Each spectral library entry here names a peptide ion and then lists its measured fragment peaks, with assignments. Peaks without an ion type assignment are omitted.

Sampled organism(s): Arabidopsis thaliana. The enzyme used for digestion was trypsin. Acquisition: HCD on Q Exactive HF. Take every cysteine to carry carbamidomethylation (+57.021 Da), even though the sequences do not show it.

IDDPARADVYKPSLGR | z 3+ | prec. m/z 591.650
175.1192	15	y1
201.1234	6	a2
229.1181	6	b2
265.1586	14	y5++
292.1658	6	int. YK
432.2568	11	y4
477.2704	8	y13+++
529.3092	100	y5
585.6390	7	parent-H2O+++
657.4071	11	y6
715.3995	50	y13++
772.9127	13	y14++
830.4263	26	y15++
854.4003	21	b8
953.4706	18	b9
1088.5360	8	a10
1116.5320	18	b10
Assignment confidence: almost certain, 99%

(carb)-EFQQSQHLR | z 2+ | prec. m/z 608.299
145.0607	19	a1
173.0558	62	b1
175.1191	32	y1
257.1244	6	int. QQ
276.1342	34	int. FQ
288.2031	25	y2
320.1244	15	b2
376.1970	8	y6-NH3++
404.1935	6	int. FQQ
425.2621	30	y3
439.7333	20	y7-H2O++
440.2266	31	y7-NH3++
448.7384	6	y7++
522.2729	19	y8++
553.3205	21	y4
599.7847	7	parent-NH3++
623.3259	7	y5-NH3
640.3526	88	y5
750.4005	8	y6-H2O
751.3858	25	y6-NH3
768.4108	100	y6
879.4435	29	y7-NH3
896.4697	54	y7
1026.5105	5	y8-NH3
1043.5391	23	y8
Assignment confidence: highly likely, 90%